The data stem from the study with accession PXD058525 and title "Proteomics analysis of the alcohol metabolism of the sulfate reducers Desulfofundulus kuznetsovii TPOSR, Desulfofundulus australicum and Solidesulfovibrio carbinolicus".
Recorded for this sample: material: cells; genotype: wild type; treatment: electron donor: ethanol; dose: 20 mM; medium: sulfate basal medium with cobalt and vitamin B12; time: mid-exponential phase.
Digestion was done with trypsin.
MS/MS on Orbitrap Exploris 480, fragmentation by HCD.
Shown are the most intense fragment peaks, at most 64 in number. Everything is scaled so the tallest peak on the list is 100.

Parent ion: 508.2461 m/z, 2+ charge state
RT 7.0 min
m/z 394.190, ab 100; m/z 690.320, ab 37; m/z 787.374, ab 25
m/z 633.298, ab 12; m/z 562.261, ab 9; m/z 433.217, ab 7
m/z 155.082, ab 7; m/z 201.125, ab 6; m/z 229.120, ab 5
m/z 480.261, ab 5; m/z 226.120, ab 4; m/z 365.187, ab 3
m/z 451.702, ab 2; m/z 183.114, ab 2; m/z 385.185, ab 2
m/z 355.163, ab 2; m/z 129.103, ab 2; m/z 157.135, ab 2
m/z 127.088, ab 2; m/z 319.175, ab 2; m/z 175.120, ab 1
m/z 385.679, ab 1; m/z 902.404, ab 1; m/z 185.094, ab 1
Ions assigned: 127.088 internal-PG-CO | 155.082 internal-PG | 175.120 y1 | 201.125 a2 | 226.120 internal-PGA | 229.120 b2 | 319.175 y3 | 355.163 internal-PGAE | 365.187 b4-H2O | 385.185 y8-H2O++ | 385.679 y8-NH3++ | 394.190 y8++ | 433.217 y4 | 451.702 y9++ | 562.261 y5 | 633.298 y6 | 690.320 y7 | 787.374 y8 | 902.404 y9
Call: LDPGAENSGR - confident, 99%
Elemental formula: C40H66N14O17 | Monoisotopic mass: 1014.4730 Da | Matched intensity: 95%